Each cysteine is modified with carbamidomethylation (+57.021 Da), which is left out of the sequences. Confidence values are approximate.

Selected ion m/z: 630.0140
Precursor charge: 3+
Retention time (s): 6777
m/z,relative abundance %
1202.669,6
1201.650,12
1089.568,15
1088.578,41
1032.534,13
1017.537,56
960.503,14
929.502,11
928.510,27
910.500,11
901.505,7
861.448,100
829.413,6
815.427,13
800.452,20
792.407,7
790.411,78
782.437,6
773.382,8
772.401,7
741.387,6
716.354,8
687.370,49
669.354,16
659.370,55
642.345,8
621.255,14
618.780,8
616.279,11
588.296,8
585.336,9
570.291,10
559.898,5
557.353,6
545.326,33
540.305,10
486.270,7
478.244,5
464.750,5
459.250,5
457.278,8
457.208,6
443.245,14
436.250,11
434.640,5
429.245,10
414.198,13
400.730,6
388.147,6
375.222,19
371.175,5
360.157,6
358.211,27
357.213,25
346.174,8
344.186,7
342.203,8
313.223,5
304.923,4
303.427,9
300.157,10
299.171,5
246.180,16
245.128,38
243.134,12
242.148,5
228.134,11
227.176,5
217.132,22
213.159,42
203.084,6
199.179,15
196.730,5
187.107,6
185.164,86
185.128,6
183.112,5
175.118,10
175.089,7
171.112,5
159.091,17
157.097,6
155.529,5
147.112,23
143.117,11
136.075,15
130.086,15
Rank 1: VIETPFIAGVAMNGIEVK
P(correct): 99%
Could also be: none close
Modifications: none
Formula: C86H142N20O25S
Calculated monoisotopic mass: 1887.0176 Da
Error: +1.4 ppm
Matched intensity: 75%
Backbone bonds with an ion: 15 of 17
Precursor neutral mass: 1887.020 Da
Residues whose order the peaks leave open: V1-I2, G14-I15
Fragment ions: 861.45 -> y8, 185.16 -> a2, 790.41 -> y7, 1017.54 -> y10, 659.37 -> y6, 687.37 -> b6, 213.16 -> b2, 1088.58 -> y11, 245.13 -> int(PF), 545.33 -> y5, 358.21 -> int(PFI), 928.51 -> b9, 357.21 -> y3-H2O, 147.11 -> y1, 217.13 -> int(PF-CO), 800.45 -> b7, 375.22 -> y3, 669.35 -> b6-H2O, 246.18 -> y2, 130.09 -> y1-NH3, 443.25 -> b4, 960.50 -> y9, 414.20 -> int(NGIE), 1201.65 -> y12, 243.13 -> int(IE), 228.13 -> int(AGV), 143.12 -> int(VA-CO), 910.50 -> b9-H2O, 429.25 -> int(PFIA), 540.31 -> b5, 585.34 -> int(PFIAGV), 642.35 -> y6-NH3, 773.38 -> y7-NH3, 346.17 -> int(TPF), 342.20 -> b3, 772.40 -> y7-H2O, 175.09 -> int(AM-CO), 486.27 -> int(PFIAG), 782.44 -> b7-H2O, 203.08 -> int(AM), 185.13 -> int(IA), 157.10 -> int(GV), 171.11 -> int(VA), 299.17 -> int(AGVA), 242.15 -> int(IAG)

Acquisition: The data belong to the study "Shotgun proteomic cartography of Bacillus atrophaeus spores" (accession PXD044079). The analysed material came from Bacillus atrophaeus ATCC 9372. Conditions of this sample: strain: ATCC 9372; material: spores; extract: SDS-PAGE single band, trypsin digest. enzyme=trypsin. Acquisition instrument: Q Exactive HF.